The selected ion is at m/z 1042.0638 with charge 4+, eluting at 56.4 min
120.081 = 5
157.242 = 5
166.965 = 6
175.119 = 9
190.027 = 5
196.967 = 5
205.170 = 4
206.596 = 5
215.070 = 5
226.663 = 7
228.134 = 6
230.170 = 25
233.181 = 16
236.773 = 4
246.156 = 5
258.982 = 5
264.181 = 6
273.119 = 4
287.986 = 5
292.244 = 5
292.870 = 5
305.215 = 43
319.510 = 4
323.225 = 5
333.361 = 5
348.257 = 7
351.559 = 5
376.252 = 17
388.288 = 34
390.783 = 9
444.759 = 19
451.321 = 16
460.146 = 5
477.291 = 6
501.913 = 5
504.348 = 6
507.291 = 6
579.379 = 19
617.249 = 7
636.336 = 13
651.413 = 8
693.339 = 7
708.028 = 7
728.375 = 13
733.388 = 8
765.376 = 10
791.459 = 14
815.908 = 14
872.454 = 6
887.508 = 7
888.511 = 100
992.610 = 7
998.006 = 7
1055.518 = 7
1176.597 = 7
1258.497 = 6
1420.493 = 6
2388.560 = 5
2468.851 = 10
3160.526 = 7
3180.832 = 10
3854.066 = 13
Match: [TMTpro]-AMEEM[Oxidation]NGK[TMTpro]DLEGENIEIVFAK[TMTpro]PPDQK[TMTpro]
How sure: strong, 90%
Modifications: a TMTpro tag on the N-terminus, oxidation on M5, a TMTpro tag on K8, a TMTpro tag on K21 and a TMTpro tag on K26
Monoisotopic mass: 4164.2229 Da
Mass error: +0.8 ppm
Intensity explained: 46%
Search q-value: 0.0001
Neutral mass: 4164.226 Da
Order taken from the database: M5-D9, E11-K21, P23-D24
Peak annotations:
120.081 = 5 <imm(F)>
157.242 = 5 <?>
166.965 = 6 <?>
175.119 = 9 <?>
190.027 = 5 <?>
196.967 = 5 <?>
205.170 = 4 <?>
206.596 = 5 <?>
215.070 = 5 <?>
226.663 = 7 <?>
228.134 = 6 <?>
230.170 = 25 <?>
233.181 = 16 <?>
236.773 = 4 <?>
246.156 = 5 <?>
258.982 = 5 <?>
264.181 = 6 <?>
273.119 = 4 <?>
287.986 = 5 <?>
292.244 = 5 <?>
292.870 = 5 <?>
305.215 = 43 <whole tag>
319.510 = 4 <?>
323.225 = 5 <?>
333.361 = 5 <?>
348.257 = 7 <a1>
351.559 = 5 <?>
376.252 = 17 <b1>
388.288 = 34 <?>
390.783 = 9 <?>
444.759 = 19 <y5++>
451.321 = 16 <y1>
460.146 = 5 <?>
477.291 = 6 <?>
501.913 = 5 <?>
504.348 = 6 <?>
507.291 = 6 <b2>
579.379 = 19 <y2>
617.249 = 7 <?>
636.336 = 13 <b3>
651.413 = 8 <internal-FAK[TMTpro]>
693.339 = 7 <?>
708.028 = 7 <?>
728.375 = 13 <?>
733.388 = 8 <?>
765.376 = 10 <b4>
791.459 = 14 <y4>
815.908 = 14 <b9++>
872.454 = 6 <b10++>
887.508 = 7 <?>
888.511 = 100 <y5>
992.610 = 7 <?>
998.006 = 7 <?>
1055.518 = 7 <?>
1176.597 = 7 <?>
1258.497 = 6 <?>
1420.493 = 6 <?>
2388.560 = 5 <?>
2468.851 = 10 <?>
3160.526 = 7 <?>
3180.832 = 10 <?>
3854.066 = 13 <?>

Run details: The sample comes from Homo sapiens. Experimental condition: strain: LNCaP; material: nuclear lysate. Proteins were digested with trypsin. Fragmentation by HCD; spectra measured on Orbitrap Exploris 480.